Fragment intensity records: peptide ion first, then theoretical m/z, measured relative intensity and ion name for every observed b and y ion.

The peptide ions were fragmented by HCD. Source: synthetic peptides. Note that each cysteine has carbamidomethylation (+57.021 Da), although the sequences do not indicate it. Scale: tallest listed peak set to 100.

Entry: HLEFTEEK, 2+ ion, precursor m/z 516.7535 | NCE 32
147.113 37.0 (y1), 251.150 100.0 (b2), 276.155 42.0 (y2), 380.193 19.0 (b3), 405.198 9.0 (y3), 506.246 17.0 (y4), 527.261 15.0 (b4), 628.309 13.0 (b5), 653.314 22.0 (y5), 757.352 28.0 (b6),
782.357 68.0 (y6), 886.394 13.0 (b7), 895.441 53.0 (y7)

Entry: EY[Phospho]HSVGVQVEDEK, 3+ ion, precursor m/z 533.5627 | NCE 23
147.113 7.0 (y1), 276.155 24.0 (y2), 374.180 21.0 (y6++), 377.134 6.0 (b6++), 391.182 6.0 (y3), 423.714 7.0 (y7++), 426.668 5.0 (b7++), 490.697 32.0 (b8++), 501.759 15.0 (y9++), 520.225 39.0 (y4),
540.232 8.0 (b9++), 619.293 100.0 (y5), 696.239 8.0 (b5), 747.352 68.0 (y6), 753.260 28.0 (b6), 852.329 51.0 (b7), 980.387 12.0 (b8)

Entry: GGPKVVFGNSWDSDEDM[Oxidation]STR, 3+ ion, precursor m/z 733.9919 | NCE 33
115.050 2.0 (b2), 175.119 36.0 (y1), 212.103 5.0 (b3), 276.167 15.0 (y2), 340.198 21.0 (b4), 363.199 32.0 (y3), 428.737 4.0 (b9++), 439.266 49.0 (b5), 472.253 21.0 (b10++), 510.234 32.0 (y4),
538.335 78.0 (b6), 625.261 43.0 (y5), 685.403 45.0 (b7), 742.425 35.0 (b8), 754.304 41.0 (y6), 856.468 36.0 (b9), 869.331 41.0 (y7), 943.500 62.0 (b10), 956.363 75.0 (y8), 1071.390 100.0 (y9),
1244.606 4.0 (b12), 1257.469 13.0 (y10)

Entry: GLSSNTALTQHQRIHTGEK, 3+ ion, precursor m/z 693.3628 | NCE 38
147.113 29.0 (y1), 171.113 100.0 (b2), 258.145 32.0 (b3), 276.155 6.0 (y2), 333.177 38.0 (y3), 434.225 91.0 (y4), 484.767 4.0 (y8++), 553.297 42.0 (y9++), 571.283 51.0 (y5), 617.326 18.0 (y10++),
667.850 63.0 (y11++), 684.367 18.0 (y6), 724.392 85.0 (y12++), 759.910 83.0 (y13++), 810.434 60.0 (y14++), 840.469 34.0 (y7), 867.456 45.0 (y15++), 873.456 4.0 (b16++), 901.966 14.0 (b17++), 910.972 33.0 (y16++),
954.488 70.0 (y17++), 968.527 39.0 (y8), 1105.586 52.0 (y9), 1233.645 21.0 (y10), 1334.692 33.0 (y11), 1447.776 14.0 (y12), 1518.814 4.0 (y13)

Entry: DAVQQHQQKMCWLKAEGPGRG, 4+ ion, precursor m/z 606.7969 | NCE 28
187.071 100.0 (b2), 286.140 30.0 (b3), 386.215 30.0 (y4), 443.236 50.0 (y5), 572.279 30.0 (y6), 582.624 20.0 (y15+++), 615.806 20.0 (y11++), 628.310 60.0 (y16+++), 643.316 50.0 (y7), 670.996 40.0 (y17+++),
681.326 10.0 (y12++), 713.683 90.0 (y18+++), 745.374 10.0 (y13++), 746.706 100.0 (y19+++), 770.385 20.0 (y20+++), 771.411 30.0 (y8), 809.403 10.0 (y14++), 827.385 10.0 (b13++)

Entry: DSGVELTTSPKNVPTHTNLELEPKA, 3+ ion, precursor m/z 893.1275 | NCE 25
260.088 14.3 (b3), 315.203 100.0 (y3), 359.156 28.6 (b4), 488.199 42.8 (b5), 601.283 28.6 (b6), 675.357 42.8 (y12++), 894.486 42.8 (y16++), 938.002 28.6 (y17++), 988.526 42.8 (y18++), 1039.050 85.7 (y19++),
1061.027 14.3 (b20++), 1095.592 57.1 (y20++), 1160.113 57.1 (y21++), 1182.090 85.7 (b22++)

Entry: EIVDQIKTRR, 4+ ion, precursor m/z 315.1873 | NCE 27
175.119 7.0 (y1), 216.638 2.0 (y3++), 280.685 7.0 (y4++), 306.182 10.0 (y7+++), 337.227 18.0 (y5++), 339.205 12.0 (y8+++), 401.256 35.0 (y6++), 432.268 1.0 (y3), 458.770 100.0 (y7++), 508.304 5.0 (y8++),
560.363 2.0 (y4)

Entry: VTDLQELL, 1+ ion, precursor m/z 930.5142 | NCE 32
201.123 33.0 (b2), 245.186 11.0 (y2), 316.150 100.0 (b3), 429.234 34.0 (b4), 502.287 9.0 (y4), 557.293 21.0 (b5), 686.336 39.0 (b6)

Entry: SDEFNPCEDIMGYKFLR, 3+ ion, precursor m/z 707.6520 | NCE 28
175.119 3.0 (y1), 203.066 16.0 (b2), 288.203 1.0 (y2), 332.109 20.0 (b3), 435.271 3.0 (y3), 479.177 5.0 (b4), 514.292 1.0 (y8++), 563.366 2.0 (y4), 571.805 1.0 (y9++), 593.220 4.0 (b5),
636.326 1.0 (y10++), 716.342 9.0 (y11++), 726.430 1.0 (y5), 764.868 100.0 (y12++), 783.451 7.0 (y6), 821.889 25.0 (y13++), 895.424 10.0 (y14++), 914.492 8.0 (y7), 959.945 4.0 (y15++), 1027.576 3.0 (y8),
1142.603 4.0 (y9), 1271.645 3.0 (y10), 1431.676 2.0 (y11)

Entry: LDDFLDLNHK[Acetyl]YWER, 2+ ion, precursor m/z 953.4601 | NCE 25
175.119 15.0 (y1), 304.162 10.0 (y2), 344.145 13.0 (b3), 491.214 11.0 (b4), 653.304 36.0 (y4), 708.357 29.0 (y10++), 719.325 39.0 (b6), 781.891 59.0 (y11++), 823.410 20.0 (y5), 839.405 100.0 (y12++),
960.469 42.0 (y6), 1074.512 63.0 (y7), 1083.510 14.0 (b9), 1187.596 38.0 (y8), 1253.616 32.0 (b10), 1302.623 67.0 (y9), 1416.679 20.0 (b11)

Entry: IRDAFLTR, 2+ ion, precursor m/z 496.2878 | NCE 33
175.119 78.0 (y1), 270.192 15.0 (b2), 276.167 12.0 (y2), 385.219 26.0 (b3), 389.251 13.0 (y3), 409.232 4.0 (b7++), 439.746 44.0 (y7++), 456.257 8.0 (b4), 536.319 13.0 (y4), 603.325 44.0 (b5),
607.356 48.0 (y5), 716.409 61.0 (b6), 722.383 100.0 (y6), 817.457 29.0 (b7)

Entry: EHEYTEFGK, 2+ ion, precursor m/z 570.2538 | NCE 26
147.113 8.0 (y1), 204.134 23.0 (y2), 267.109 56.0 (b2), 351.203 30.0 (y3), 396.151 21.0 (b3), 480.245 10.0 (y4), 505.733 56.0 (y8++), 559.215 3.0 (b4), 581.293 24.0 (y5), 660.262 2.0 (b5),
744.356 55.0 (y6), 789.305 7.0 (b6), 873.399 100.0 (y7), 936.373 3.0 (b7), 993.395 7.0 (b8)